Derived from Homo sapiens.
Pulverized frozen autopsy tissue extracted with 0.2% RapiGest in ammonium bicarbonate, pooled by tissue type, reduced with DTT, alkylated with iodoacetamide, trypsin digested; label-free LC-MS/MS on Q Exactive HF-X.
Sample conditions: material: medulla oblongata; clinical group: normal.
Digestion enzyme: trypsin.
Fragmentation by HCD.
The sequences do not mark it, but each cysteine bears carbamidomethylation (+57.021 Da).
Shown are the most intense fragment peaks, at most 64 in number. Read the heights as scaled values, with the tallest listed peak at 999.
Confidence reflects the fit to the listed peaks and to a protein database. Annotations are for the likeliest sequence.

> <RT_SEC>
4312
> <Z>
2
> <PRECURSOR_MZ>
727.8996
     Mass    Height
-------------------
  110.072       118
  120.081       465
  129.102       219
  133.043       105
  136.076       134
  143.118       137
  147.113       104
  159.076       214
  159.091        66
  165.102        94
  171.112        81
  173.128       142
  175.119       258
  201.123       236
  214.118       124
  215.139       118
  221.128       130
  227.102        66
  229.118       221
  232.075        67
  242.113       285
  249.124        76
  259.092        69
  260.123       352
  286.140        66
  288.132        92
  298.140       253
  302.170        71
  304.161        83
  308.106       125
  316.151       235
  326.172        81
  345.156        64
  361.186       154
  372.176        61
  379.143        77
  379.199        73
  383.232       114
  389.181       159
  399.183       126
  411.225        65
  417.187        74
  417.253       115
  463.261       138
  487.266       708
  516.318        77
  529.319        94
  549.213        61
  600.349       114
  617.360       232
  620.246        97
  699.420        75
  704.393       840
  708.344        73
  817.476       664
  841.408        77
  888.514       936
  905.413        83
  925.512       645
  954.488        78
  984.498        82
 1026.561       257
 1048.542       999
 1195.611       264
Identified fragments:
y(1)-H2O	129.102
y(1)	147.113
W immonium	159.091
a(2)	201.123
b(2)	229.118
b(3)-H2O	298.140
int(SIT)	302.170
b(3)	316.151
int(PEV)	326.172
b(4)-H2O	411.225
y(8)++	463.261
y(4)	487.266
y(5)	600.349
y(6)	699.420
y(8)	925.512
y(9)	1026.561
Possible sequences:
1) LDSITPEVLPGWK | confident
Modifications: none
Error: +2.0 ppm
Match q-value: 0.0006
Species: Homo sapiens
Measured neutral mass: 1453.785 Da
Termini: one end was not made by the enzyme
Residues the ladder does not order: L1-D2, P6-E7, P10-W12